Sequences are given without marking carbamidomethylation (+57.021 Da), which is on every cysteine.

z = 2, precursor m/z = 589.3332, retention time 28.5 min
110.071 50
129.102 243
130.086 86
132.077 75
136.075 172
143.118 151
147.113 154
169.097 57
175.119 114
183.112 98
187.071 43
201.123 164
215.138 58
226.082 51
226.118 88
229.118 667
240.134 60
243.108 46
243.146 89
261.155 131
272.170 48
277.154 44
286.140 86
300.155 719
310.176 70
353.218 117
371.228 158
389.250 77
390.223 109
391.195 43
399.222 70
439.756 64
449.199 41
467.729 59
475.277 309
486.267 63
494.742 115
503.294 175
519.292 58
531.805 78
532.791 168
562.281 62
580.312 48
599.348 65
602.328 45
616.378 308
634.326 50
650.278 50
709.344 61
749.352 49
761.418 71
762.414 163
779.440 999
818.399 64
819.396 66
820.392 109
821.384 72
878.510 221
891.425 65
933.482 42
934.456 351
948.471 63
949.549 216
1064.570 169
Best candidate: LDAVYLNKNK (confidence 0.99)
PTMs: none
Elemental formula: C53H88N14O16
Precursor mass error: +1.3 ppm
Backbone bonds with an ion: 9 of 9
From protein: Thyrotropin receptor (TSHR, P16473)
Position in protein: 202-211
Taxon: Homo sapiens
Measured neutral mass: 1176.652 Da
Order not shown by the fragments: none
Annotated peaks: y1-H2O = 129.102, y1-NH3 = 130.086, imm Y = 136.075, y1 = 147.113, internal DA = 187.071, a2 = 201.123, b2 = 229.118, y2-H2O = 243.146, y2 = 261.155, internal YL = 277.154, internal DAV = 286.140, b3 = 300.155, a4 = 371.228, y3 = 389.250, y6++ = 390.223, internal YLN = 391.195, b4 = 399.222, y7++ = 439.756, internal DAVY = 449.199, y8++ = 475.277, y4-NH3 = 486.267, y4 = 503.294, internal YLNK = 519.292, y9++ = 532.791, b5 = 562.281, y5-NH3 = 599.348, y5 = 616.378, y6-NH3 = 762.414, y6 = 779.440, y7 = 878.510, y8 = 949.549, y9 = 1064.570

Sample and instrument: The material is from Homo sapiens. The proteins had been digested by trypsin. The technique used to fragment the peptides was HCD.